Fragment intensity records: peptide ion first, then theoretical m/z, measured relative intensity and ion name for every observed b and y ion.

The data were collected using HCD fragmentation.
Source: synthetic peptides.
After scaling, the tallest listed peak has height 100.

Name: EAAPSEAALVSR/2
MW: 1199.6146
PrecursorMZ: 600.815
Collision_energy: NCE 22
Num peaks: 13
201.087 8 b2
262.151 7 y2
272.124 10 b3
361.219 5 y3
465.256 100 y9++
474.303 5 y4
500.775 26 y10++
545.341 6 y5
616.378 8 y6
745.420 3 y7
832.452 4 y8
929.505 22 y9
1000.542 3 y10

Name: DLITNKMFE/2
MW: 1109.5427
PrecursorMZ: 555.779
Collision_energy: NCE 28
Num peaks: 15
148.060 63 y1
229.118 100 b2
295.129 36 y2
342.202 18 b3
426.169 2 y3
441.723 16 y7++
443.250 10 b4
554.264 13 y4
557.293 2 b5
668.307 27 y5
685.388 6 b6
769.355 96 y6
816.428 23 b7
882.439 47 y7
963.497 11 b8

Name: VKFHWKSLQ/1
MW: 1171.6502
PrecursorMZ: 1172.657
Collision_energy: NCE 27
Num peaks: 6
147.076 16 y1
260.160 23 y2
347.193 20 y3
826.472 99 b6
913.504 100 b7
1026.588 48 b8

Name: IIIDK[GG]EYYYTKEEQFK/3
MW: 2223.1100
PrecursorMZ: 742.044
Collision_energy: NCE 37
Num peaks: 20
147.113 45 y1
227.175 100 b2
294.181 61 y2
422.240 26 y3
455.237 7 y7++
536.769 5 y8++
551.282 42 y4
618.301 13 y9++
680.325 67 y5
699.832 10 y10++
764.354 17 y11++
808.420 59 y6
885.423 10 y12++
909.468 83 y7
942.936 16 y13++
1039.510 6 b15++
1072.531 82 y8
1235.594 56 y9
1398.658 45 y10
1527.700 21 y11

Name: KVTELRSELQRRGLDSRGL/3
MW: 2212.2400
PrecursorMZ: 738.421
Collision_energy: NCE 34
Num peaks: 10
132.102 4 y1
228.171 4 b2
432.257 100 y4
437.249 8 y8++
635.871 8 y11++
670.886 4 b11++
717.389 17 y7
833.989 4 b14++
891.503 33 b15++
943.521 8 b8